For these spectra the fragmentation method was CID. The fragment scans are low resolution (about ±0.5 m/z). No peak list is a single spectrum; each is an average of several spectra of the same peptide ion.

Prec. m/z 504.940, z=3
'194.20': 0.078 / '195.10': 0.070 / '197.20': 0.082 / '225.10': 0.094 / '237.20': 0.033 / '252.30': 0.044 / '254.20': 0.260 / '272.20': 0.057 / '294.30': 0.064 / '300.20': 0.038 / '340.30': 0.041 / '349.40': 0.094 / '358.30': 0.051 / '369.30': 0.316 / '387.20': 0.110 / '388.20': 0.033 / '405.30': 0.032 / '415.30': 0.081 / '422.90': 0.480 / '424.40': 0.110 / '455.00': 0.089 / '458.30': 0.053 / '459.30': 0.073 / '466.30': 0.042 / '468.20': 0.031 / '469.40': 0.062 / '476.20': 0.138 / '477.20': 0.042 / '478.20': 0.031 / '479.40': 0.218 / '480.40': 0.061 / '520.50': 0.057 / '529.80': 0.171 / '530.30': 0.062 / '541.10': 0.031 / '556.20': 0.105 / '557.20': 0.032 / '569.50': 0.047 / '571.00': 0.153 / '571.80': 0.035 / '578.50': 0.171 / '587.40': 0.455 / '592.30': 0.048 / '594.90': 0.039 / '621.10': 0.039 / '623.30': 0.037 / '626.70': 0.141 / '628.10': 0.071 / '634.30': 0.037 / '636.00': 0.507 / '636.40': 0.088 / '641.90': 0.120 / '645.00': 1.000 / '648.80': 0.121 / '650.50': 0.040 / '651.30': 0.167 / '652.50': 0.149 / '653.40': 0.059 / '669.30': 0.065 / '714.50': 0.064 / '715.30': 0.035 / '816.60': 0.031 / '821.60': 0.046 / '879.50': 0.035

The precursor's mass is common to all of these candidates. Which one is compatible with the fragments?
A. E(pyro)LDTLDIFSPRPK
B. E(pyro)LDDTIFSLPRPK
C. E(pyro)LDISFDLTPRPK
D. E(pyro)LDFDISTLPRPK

Final answer: B, E(pyro)LDDTIFSLPRPK. Matched b and y fragment ions: 7 for A, 12 for B, 5 for C and 5 for D.

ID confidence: 0.99
Fragment assignments: 645.00 y11++; 422.90 y7++; 587.40 y10++; 479.40 y8++; 529.80 y9++; 578.50 y10-H2O++; 651.30 b6-H2O; 556.20 b5; 349.40 y6++; 225.10 b2; 455.00 b4; 197.20 a2; 669.30 b6; 557.20 b5 M+1